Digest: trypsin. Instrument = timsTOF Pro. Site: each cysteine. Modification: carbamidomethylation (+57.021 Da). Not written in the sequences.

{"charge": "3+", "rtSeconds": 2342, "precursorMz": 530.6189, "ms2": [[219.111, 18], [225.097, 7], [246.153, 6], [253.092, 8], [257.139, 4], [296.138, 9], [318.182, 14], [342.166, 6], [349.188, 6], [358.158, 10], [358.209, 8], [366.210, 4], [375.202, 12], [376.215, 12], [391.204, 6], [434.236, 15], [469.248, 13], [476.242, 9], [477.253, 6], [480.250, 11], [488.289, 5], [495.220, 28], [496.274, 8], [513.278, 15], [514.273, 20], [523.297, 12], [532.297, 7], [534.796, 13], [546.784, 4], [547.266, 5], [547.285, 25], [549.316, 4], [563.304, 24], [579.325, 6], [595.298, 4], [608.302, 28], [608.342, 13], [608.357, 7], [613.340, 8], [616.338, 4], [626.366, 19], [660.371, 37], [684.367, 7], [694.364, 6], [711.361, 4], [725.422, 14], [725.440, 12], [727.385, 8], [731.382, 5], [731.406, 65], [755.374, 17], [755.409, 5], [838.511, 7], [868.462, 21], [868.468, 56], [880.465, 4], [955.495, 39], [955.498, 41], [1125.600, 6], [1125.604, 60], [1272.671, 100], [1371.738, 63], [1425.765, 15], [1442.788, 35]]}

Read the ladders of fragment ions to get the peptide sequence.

With a charge of 3+, the precursor at m/z 530.6189 amounts to 1588.835 Da as a neutral molecule.

Beginning at water plus a proton (19.018), read the y ions from the C-terminus:
y2 246.153: +227.135 = maybe A + R, or L/I + N, or Q + V; order not shown
y3 375.202: +129.049 = E
y4 476.242: +101.040 = T
y5 547.285: +71.043 = A
y6 660.371: +113.086 = L/I
y7 731.406: +71.035 = A
y8 868.462: +137.056 = H
y9 955.495: +87.033 = S
y11 1125.600: +170.105 = maybe A + V, or G + L/I; order not shown
y12 1272.671: +147.071 = F
y13 1371.738: +99.067 = V
y14 1442.788: +71.050 = A
Subtract the last y ion from the whole peptide (MH+): 147.05 = F

Reading the b ions from the N-terminus, with a proton (1.007) as the start:
b2 219.111: +218.104 = maybe A + F; order not shown
b3 318.182: +99.071 = V

That gives FAVF(170.105 Da)SHALATE(227.135 Da); these steps do not settle the rest. L is written for L/I.

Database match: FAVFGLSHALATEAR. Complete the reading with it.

GL accounts for the 170.105 gap (calc. 170.106).
AR accounts for the 227.135 gap (calc. 227.138).
The whole peptide comes to 1588.836 Da, against 1588.835 measured.

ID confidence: firm
Annotation:
b(2)	219.111
internal-SH	225.097
y(2)	246.153
internal-SHA	296.138
b(3)	318.182
y(7)++	366.210
y(3)	375.202
y(9)-H2O++	469.248
y(4)	476.242
b(10)-H2O++	513.278
y(10)++	534.796
y(5)	547.285
y(11)++	563.304
b(12)++	608.342
y(6)	660.371
y(7)	731.406
y(8)	868.462
y(9)	955.495
y(11)	1125.600
y(12)	1272.671
y(13)	1371.738
y(14)-NH3	1425.765
y(14)	1442.788